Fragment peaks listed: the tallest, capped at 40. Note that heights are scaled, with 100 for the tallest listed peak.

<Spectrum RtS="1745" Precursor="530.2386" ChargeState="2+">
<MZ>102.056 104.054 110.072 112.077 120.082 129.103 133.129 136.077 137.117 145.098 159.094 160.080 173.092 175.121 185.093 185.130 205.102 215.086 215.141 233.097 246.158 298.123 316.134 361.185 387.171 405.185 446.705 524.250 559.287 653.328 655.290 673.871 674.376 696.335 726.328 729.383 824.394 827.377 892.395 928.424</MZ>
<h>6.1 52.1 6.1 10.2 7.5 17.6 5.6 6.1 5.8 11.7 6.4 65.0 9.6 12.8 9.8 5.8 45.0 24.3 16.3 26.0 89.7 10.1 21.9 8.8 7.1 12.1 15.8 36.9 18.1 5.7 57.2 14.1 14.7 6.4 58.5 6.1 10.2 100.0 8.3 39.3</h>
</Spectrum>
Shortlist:
1. MTTAMYDAR 99%
Modified residues: none; Molecular formula: C43H70N12O15S2; Monoisotopic mass: 1058.4525 Da; Precursor mass error: +9.6 ppm; Share of listed intensity explained: 69%; Source protein: Regulator of nonsense transcripts 1 (UPF1, Q92900); Protein positions: 941-949; Taxon: Homo sapiens; Measured neutral mass: 1058.463 Da
Fragment assignments: y1 = 175.121 | y2 = 246.158 | y3 = 361.185 | y4 = 524.250 | y5 = 655.290 | y6 = 726.328 | y7 = 827.377 | y8 = 928.424 | b2 = 233.097 | b4 = 405.185 | b2-H2O = 215.086 | b3-H2O = 316.134 | b4-H2O = 387.171 | a2 = 205.102 | internal-TA-CO = 145.098 | internal-TA = 173.092 | immonium M = 104.054 | immonium Y = 136.077

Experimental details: Source species: Homo sapiens. The sample: extract: whole proteome; method: triplex SILAC (light/medium/heavy), basic reversed-phase fractionation, Q Exactive; silac mix: light DMSO, medium lenalidomide 1 uM, heavy lenalidomide 10 uM; fraction: 17. MS2 fragmentation method: HCD.